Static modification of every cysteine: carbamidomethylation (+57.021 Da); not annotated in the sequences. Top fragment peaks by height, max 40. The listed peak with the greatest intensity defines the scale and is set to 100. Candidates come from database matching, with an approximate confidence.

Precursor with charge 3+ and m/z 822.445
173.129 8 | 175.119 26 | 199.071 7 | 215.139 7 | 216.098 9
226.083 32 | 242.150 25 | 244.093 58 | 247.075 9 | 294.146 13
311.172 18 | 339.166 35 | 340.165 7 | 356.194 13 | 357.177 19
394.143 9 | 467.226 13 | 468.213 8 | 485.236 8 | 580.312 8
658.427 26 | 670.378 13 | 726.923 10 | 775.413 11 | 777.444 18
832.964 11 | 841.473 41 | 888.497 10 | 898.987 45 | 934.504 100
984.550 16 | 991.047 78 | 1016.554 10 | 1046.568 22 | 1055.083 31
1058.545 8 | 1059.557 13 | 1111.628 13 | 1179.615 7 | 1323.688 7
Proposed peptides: {"ENLQLADQTLAQRPNDLSGLLR": "very high, 99%"}
PTMs: none; Calculated mass: 2464.3034 Da; Explained intensity: 83%; Source protein: SGTA homodimerisation domain-containing protein (A0A8R2DLT3); Position in protein: 180-201; Measured neutral mass: 2464.313 Da; Order not shown by the fragments: E1-N2, A11-R13, P14-D16, L17-L21
Labelled peaks: 934.504 -> y17++, 991.047 -> y18++, 244.093 -> b2+, 898.987 -> y16++, 841.473 -> y15++, 339.166 -> b3-H2O+, 226.083 -> b2-H2O+, 1055.083 -> y19++, 658.427 -> y6+, 175.119 -> y1+, 242.150 -> LQ internal, 1046.568 -> y19-NH3++, 357.177 -> b3+, 777.444 -> y14++, 984.550 -> y9+, 467.226 -> b4-H2O+, 1111.628 -> y20++, 356.194 -> NLQ internal, 670.378 -> y12++, 832.964 -> y15-NH3++, 726.923 -> y13++, 216.098 -> a2+, 468.213 -> b4-NH3+, 580.312 -> b5-H2O+, 485.236 -> b4+, 215.139 -> TL internal

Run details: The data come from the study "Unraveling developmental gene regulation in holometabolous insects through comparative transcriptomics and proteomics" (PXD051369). The analysed material came from Bombyx mori. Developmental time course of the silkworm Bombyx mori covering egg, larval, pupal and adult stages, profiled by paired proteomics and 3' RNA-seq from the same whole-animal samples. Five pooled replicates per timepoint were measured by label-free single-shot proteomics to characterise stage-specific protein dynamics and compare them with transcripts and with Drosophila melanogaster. The sample: material: whole animal; time: egg, freshly laid (white); stage: egg. Digestion protease: trypsin. Spectra were recorded on Orbitrap Exploris 480 using HCD fragmentation.